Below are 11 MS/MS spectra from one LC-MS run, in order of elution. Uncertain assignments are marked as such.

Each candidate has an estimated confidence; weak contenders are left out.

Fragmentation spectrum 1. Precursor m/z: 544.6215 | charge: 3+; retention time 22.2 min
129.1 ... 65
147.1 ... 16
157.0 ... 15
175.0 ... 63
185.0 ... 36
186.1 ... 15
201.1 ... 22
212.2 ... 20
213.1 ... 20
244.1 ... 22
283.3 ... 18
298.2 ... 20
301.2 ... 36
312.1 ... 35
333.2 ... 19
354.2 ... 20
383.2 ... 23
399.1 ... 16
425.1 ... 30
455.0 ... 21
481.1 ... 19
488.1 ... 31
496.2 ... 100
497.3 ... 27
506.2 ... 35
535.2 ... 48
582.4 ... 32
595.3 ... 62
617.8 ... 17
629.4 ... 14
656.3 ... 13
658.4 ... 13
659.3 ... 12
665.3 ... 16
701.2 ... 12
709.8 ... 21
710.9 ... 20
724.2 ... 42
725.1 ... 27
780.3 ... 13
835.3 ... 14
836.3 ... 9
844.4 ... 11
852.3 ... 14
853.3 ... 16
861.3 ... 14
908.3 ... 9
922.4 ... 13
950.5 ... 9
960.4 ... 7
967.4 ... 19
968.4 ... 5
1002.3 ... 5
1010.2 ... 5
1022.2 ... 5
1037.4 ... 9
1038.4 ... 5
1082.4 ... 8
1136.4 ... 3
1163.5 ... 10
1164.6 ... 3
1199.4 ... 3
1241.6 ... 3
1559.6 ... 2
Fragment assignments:
y1-H2O or y2²⁺ 157.0
y1 175.0
a2 185.0
y5²⁺ 298.2
y2 312.1
b7²⁺ 333.2
y3 425.1
b9²⁺ or y12³⁺ 455.0
y4 496.2
y4 iso1 497.3
y14³⁺ 506.2
y10²⁺ 582.4
y5 595.3
y11²⁺ 617.8
b7 665.3
y6 724.2
b8 780.3
y7 852.3
b9 908.3
y8 967.4
y8 iso1 968.4
b10 1037.4
b10 iso1 1038.4
b11 1136.4
y10 1163.5
y10 iso1 1164.6
First choice: DPGKAPVDQEVAIHR
How sure: high, 99%
Other contenders: none
Modifications: none
Error: -0.0 ppm
Stretches of unproven order: P2-K4, P6-V7

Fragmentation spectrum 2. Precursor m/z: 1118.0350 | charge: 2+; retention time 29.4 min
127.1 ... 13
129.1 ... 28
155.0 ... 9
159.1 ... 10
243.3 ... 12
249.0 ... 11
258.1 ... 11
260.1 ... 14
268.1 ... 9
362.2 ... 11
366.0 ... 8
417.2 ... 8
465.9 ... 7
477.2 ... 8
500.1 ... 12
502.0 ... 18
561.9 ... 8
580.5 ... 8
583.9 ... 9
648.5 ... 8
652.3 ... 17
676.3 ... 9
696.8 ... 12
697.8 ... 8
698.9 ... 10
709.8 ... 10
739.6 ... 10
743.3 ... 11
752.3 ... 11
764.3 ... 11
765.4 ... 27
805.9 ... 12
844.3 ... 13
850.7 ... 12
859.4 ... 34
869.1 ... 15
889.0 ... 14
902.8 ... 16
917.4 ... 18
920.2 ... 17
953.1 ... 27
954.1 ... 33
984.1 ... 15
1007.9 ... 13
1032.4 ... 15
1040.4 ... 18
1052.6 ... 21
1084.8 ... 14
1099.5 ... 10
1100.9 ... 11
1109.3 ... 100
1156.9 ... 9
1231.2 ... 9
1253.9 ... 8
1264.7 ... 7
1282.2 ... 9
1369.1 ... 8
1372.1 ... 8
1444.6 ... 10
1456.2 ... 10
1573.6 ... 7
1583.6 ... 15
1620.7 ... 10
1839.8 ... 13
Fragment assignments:
y1-H2O 129.1
b2 243.3
y3 362.2
y4 477.2
b5-H2O 500.1
y7 764.3
b8 859.4
precursor-H2O²⁺ 1109.3
y14 1620.7
First choice: LESTSPDEIQKQDSSIDNTK
How sure: high, 99%
Other contenders: none
Modifications: none
Error: +0.2 ppm
Stretches of unproven order: L1-E2, S3-P6, D7-E8, I9-D13, S14-I16, N18-K20

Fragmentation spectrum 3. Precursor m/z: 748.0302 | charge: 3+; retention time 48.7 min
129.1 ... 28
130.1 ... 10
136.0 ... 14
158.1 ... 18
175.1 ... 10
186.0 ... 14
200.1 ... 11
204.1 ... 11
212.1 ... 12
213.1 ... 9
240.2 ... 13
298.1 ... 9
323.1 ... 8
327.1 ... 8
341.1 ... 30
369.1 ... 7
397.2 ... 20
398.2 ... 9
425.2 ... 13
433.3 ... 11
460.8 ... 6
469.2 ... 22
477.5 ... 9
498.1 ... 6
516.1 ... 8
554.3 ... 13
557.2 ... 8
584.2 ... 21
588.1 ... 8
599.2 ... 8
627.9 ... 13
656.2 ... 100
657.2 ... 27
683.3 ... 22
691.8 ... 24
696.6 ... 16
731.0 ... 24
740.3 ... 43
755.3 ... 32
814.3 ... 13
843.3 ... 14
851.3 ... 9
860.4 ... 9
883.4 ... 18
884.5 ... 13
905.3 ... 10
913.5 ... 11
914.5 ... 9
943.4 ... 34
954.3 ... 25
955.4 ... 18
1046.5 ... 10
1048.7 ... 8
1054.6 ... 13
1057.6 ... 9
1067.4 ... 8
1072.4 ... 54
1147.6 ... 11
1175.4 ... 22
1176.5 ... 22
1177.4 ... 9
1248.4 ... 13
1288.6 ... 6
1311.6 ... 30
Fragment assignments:
b2²⁺ or y1-NH3 158.1
y1 175.1
b2-NH3 298.1
b5²⁺ 323.1
y7-H2O²⁺ 369.1
b4 557.2
b10²⁺ 588.1
y5 599.2
y6 656.2
y6 iso1 657.2
y13²⁺ 691.8
y7 755.3
y16²⁺ or b7-NH3 843.3
b7 860.4
y8 883.4
y9 954.3
y9 iso1 955.4
b9 1046.5
y19²⁺ 1057.6
y10 1067.4
b10 1175.4
b11 1288.6
First choice: KWELSSEGEEIAQVGSHEAR
How sure: high, 99%
Other contenders: none
Modifications: none
Error: +1.2 ppm
Stretches of unproven order: W2-L4, S6-E7, G8-E9, S16-A19

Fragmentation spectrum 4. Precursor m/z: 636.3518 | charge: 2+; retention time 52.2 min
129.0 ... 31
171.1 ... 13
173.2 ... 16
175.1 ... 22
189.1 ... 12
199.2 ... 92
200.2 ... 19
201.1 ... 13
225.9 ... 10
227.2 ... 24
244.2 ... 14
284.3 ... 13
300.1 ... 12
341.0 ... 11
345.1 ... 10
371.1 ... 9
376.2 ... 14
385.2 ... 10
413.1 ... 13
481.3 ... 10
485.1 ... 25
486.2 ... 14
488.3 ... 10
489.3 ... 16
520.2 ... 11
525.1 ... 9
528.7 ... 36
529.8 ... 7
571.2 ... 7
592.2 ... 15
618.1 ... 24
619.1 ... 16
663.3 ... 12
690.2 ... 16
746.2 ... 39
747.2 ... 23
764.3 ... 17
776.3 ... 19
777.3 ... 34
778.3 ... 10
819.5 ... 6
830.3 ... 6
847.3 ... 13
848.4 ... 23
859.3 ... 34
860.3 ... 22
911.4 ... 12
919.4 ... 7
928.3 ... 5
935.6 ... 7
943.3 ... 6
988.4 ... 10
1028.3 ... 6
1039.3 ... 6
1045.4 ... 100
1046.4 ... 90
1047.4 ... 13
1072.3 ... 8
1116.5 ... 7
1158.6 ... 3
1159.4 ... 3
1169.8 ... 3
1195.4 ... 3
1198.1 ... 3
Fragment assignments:
y1 175.1
a2 199.2
b2 227.2
b3 284.3
y3 376.2
a4 385.2
b4 413.1
y4 489.3
y5 618.1
y6 746.2
y6 iso1 747.2
y7 859.3
y7 iso1 860.3
y8 988.4
y9 1045.4
y10 1158.6
First choice: LIGEIQEISNR
How sure: high, 99%
Other contenders: none
Modifications: none
Error: +0.7 ppm
Stretches of unproven order: S9-N10

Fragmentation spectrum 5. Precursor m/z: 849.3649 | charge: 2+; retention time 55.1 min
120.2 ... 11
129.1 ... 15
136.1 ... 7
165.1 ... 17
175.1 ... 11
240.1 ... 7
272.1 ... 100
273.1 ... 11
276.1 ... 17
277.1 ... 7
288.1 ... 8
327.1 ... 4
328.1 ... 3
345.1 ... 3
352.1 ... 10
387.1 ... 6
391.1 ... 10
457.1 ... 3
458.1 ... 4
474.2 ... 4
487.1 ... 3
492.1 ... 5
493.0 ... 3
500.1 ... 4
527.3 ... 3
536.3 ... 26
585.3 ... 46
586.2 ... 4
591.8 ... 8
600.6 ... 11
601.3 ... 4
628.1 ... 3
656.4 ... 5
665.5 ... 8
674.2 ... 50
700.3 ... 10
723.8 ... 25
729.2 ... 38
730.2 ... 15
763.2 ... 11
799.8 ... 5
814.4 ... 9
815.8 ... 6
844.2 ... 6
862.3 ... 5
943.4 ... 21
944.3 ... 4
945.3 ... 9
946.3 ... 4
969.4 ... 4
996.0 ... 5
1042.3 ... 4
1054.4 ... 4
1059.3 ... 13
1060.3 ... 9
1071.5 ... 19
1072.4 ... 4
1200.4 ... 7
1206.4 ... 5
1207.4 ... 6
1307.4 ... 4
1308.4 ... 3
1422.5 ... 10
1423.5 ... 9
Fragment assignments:
y1 175.1
y2 272.1
b2 276.1
y3 387.1
b3 391.1
b4-H2O 474.2
b4 492.1
y4-H2O 500.1
y6 729.2
y6 iso1 730.2
y7 844.2
y8 945.3
y8 iso1 946.3
b8 969.4
y9-NH3 1042.3
y9 1059.3
y9 iso1 1060.3
y10 1206.4
y11 1307.4
y11 iso1 1308.4
y12 1422.5
y12 iso1 1423.5
First choice: FQDTFNTDPNMDPR
How sure: high, 99%
Other contenders: none
Modifications: none
Error: +0.1 ppm
Stretches of unproven order: F1-Q2, P9-M11

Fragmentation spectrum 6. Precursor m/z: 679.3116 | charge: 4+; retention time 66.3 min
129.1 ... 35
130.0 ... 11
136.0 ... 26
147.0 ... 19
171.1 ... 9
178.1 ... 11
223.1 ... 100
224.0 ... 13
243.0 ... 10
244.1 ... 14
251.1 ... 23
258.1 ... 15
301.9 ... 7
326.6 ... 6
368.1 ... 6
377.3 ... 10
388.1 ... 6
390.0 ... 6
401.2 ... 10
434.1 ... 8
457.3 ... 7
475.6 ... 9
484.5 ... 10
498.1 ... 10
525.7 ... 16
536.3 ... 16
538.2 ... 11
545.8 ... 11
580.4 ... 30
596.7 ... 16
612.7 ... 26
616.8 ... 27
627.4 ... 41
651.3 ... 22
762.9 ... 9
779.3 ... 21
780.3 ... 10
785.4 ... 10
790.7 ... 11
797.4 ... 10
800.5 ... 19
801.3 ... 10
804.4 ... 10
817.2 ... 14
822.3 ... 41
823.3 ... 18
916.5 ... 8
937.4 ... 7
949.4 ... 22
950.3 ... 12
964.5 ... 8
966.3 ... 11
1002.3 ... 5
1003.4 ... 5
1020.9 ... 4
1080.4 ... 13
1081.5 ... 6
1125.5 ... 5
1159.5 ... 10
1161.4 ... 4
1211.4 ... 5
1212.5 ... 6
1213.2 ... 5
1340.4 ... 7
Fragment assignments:
y1-H2O 129.1
imm(Y) 136.0
y1 147.0
a2 223.1
b2 251.1
y2-H2O 258.1
b4-NH3 388.1
y6²⁺ 390.0
y4 536.3
y5 651.3
y6 779.3
y6 iso1 780.3
y21³⁺ 822.3
y8 949.4
y8 iso1 950.3
b9 1003.4
y9 1080.4
y9 iso1 1081.5
First choice: SYPGVM[Oxidation]HNTNQEEMMAVKDFLEK
How sure: medium, 80%
Other contenders: SYPGVMHNTNQEEM[Oxidation]MAVKDFLEK [very low, 15%]
The fragments leave the site open.

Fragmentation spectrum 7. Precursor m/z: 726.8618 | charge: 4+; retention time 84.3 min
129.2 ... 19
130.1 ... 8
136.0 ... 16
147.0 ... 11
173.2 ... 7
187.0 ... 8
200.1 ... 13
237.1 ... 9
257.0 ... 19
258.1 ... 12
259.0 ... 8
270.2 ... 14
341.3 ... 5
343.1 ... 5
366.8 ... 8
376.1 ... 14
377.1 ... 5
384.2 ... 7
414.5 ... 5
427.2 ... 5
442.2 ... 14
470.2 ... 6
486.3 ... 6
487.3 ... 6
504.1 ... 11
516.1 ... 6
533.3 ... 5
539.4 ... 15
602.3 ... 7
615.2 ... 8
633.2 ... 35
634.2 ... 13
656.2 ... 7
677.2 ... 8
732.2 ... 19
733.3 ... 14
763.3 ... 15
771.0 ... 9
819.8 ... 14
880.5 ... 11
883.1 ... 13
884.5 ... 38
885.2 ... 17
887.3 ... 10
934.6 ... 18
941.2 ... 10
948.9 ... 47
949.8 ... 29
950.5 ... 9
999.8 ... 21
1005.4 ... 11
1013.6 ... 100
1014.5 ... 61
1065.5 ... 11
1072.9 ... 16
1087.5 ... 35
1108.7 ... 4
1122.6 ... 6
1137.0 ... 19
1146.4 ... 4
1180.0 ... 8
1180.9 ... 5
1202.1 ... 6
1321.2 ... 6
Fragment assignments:
y1 147.0
a2 200.1
y2-H2O or b4²⁺ 257.0
y6²⁺ 366.8
y3 376.1
y3 iso1 377.1
b7²⁺ 442.2
y4-H2O 486.3
y4 504.1
y5-H2O 615.2
y5 633.2
y5 iso1 634.2
y6 732.2
b12²⁺ 763.3
b13²⁺ 819.8
b14²⁺ 884.5
b15²⁺ 948.9
b16²⁺ 1013.6
b18²⁺ 1137.0
First choice: NLQRLEELEERDLEEEFVEQTQK
How sure: high, 99%
Other contenders: none
Modifications: none
Error: +1.1 ppm
Stretches of unproven order: N1-E7, L8-D12, T21-Q22

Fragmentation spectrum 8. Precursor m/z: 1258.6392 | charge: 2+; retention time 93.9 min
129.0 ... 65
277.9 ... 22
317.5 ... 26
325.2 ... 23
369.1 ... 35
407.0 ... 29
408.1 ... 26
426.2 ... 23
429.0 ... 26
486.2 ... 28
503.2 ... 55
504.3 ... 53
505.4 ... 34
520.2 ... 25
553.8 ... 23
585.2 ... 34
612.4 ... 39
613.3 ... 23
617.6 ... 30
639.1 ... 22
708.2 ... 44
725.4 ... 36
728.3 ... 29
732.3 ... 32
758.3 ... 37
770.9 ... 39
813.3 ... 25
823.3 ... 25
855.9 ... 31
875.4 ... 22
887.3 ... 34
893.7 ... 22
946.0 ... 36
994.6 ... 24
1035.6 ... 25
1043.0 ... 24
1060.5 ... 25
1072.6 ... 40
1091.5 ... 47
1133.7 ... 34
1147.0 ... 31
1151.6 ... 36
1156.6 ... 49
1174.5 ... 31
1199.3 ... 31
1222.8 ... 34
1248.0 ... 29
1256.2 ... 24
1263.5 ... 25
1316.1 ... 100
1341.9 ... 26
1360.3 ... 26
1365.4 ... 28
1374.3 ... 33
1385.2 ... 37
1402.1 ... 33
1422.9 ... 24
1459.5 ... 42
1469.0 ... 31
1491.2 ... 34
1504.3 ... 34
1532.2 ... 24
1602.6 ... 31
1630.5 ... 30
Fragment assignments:
y1-H2O 129.0
b4 429.0
y6 612.4
b6-H2O 639.1
y7 725.4
b7 758.3
b8 887.3
y10-H2O 994.6
y20-H2O²⁺ 1035.6
b10 1091.5
First choice: SFGHEVTEFGLDANTGELPVVGIK
How sure: fairly high, 90%
Other contenders: none
Modifications: none
Error: +1.7 ppm
Stretches of unproven order: S1-H4, E5-T7, F9-G10, L11-E17, P19-K24

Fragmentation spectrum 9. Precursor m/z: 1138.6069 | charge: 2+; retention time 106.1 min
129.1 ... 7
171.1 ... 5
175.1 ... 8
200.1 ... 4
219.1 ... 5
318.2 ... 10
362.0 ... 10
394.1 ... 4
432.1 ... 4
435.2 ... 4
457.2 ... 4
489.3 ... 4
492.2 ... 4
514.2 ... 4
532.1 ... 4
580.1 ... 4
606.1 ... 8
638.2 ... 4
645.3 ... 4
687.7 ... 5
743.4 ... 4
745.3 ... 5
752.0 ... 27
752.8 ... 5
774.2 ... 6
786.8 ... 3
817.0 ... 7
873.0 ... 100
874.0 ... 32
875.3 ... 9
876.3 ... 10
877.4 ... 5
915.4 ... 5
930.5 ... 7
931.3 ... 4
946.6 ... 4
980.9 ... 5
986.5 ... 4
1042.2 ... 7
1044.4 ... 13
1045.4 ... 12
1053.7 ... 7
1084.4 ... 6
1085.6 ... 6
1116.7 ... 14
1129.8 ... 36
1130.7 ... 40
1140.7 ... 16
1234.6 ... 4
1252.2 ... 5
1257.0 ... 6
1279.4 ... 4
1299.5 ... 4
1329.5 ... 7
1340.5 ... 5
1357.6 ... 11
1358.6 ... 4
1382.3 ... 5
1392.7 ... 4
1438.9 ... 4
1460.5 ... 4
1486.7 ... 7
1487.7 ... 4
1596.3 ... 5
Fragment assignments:
b2 171.1
y1 175.1
b3 318.2
y3 435.2
y4 492.2
b5-H2O 514.2
b5 532.1
y5 606.1
b6 645.3
y6-NH3 745.3
y13²⁺ 752.0
b7 774.2
y15²⁺ 873.0
y7 875.3
y16²⁺ 930.5
y9-NH3 1044.4
y18²⁺ 1053.7
b10-H2O 1084.4
b10-NH3 1085.6
precursor-H2O²⁺ 1129.8
y12-NH3 1357.6
y12-NH3 iso1 1358.6
a14 1486.7
First choice: AVFVDLEQTVIGEIRNGPYR
How sure: high, 99%
Other contenders: none
Modifications: none
Error: +1.4 ppm
Stretches of unproven order: A1-V2, Q8-E13, I14-R15, P18-Y19

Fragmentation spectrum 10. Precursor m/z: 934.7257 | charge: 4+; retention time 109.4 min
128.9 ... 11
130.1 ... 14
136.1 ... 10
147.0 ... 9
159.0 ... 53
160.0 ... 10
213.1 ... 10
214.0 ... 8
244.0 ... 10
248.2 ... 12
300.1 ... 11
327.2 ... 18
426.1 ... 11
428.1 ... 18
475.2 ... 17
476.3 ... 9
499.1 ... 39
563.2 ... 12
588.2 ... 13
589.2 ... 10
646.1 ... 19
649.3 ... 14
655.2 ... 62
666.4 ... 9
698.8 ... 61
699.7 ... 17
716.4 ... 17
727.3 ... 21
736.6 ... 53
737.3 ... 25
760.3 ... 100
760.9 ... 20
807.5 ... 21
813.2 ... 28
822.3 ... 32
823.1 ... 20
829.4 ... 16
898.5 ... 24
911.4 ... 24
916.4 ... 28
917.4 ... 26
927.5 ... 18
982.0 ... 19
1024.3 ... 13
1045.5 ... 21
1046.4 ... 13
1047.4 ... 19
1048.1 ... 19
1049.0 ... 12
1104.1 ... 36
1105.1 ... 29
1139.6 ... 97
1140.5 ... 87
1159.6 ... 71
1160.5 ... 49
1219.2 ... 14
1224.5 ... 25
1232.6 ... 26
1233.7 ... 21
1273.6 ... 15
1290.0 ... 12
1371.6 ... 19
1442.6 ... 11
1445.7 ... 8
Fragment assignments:
y1-H2O 128.9
y1 147.0
imm(W) 159.0
b2 213.1
y2 248.2
b3 327.2
b4 426.1
y4 475.2
b5 563.2
y5 588.2
b18³⁺ 655.2
b19³⁺ 698.8
y6 716.4
b20³⁺ 736.6
b21³⁺ 760.3
b22³⁺ or y14²⁺ 822.3
y7 829.4
y8-H2O 898.5
y8 916.4
b18²⁺ 982.0
y9 1045.5
y9 iso1 1046.4
b19²⁺ 1047.4
b20²⁺ 1104.1
b21²⁺ 1139.6
y10 1159.6
y10 iso1 1160.5
b22²⁺ 1232.6
First choice: [Acetyl]-AVNVHSTSVTSDNLSRHDMLAWINESLQLNLTK
How sure: high, 99%
Other contenders: none
Modifications: acetylation on the N-terminus
Error: +1.4 ppm
Stretches of unproven order: A1-V2, S6-D18, N30-L31

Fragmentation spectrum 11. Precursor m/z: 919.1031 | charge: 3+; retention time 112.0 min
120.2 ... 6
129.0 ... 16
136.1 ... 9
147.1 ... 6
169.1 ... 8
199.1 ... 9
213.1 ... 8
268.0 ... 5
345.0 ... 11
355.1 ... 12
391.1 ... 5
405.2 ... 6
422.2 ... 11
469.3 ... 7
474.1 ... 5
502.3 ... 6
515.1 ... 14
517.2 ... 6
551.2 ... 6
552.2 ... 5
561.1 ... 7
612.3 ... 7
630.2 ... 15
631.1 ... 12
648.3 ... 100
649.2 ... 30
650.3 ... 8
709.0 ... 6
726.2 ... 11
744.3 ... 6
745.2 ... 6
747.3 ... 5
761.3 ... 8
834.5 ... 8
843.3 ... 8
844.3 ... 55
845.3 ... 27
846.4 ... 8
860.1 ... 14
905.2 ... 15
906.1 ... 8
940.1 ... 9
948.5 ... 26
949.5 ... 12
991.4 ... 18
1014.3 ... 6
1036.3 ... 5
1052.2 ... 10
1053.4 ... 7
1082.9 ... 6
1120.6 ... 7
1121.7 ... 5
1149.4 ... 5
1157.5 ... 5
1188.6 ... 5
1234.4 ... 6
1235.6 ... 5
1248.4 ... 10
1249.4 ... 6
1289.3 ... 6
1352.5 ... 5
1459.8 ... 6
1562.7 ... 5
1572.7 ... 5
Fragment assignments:
imm(F) 120.2
y1-H2O 129.0
y3-NH3 405.2
y3 422.2
y4 551.2
y5 or b6 648.3
b7-NH3 744.3
y6 747.3
b7 or b15²⁺ 761.3
b8-NH3 843.3
y7 844.3
y7 iso1 845.3
y17²⁺ 948.5
y8 991.4
y9 1120.6
y9 iso1 1121.7
y10 1234.4
y10 iso1 1235.6
First choice: SSEMNVLVPTSGGDFNEFPVPEQFK
How sure: fairly high, 90%
Other contenders: none
Modifications: none
Error: +1.0 ppm
Stretches of unproven order: S1-V8, P9-F15, V20-P21, Q23-K25

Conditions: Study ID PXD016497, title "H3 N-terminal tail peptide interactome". organism=Xenopus laevis. Sample conditions: material: egg extract; extract: biotinylated H3.3 N-terminal tail peptide pull-down, streptavidin beads. Proteins were subjected to digestion with trypsin. Spectra were acquired by HCD fragmentation; the instrument was Orbitrap Fusion. Low-resolution MS/MS; allow 0.5 m/z on fragment masses.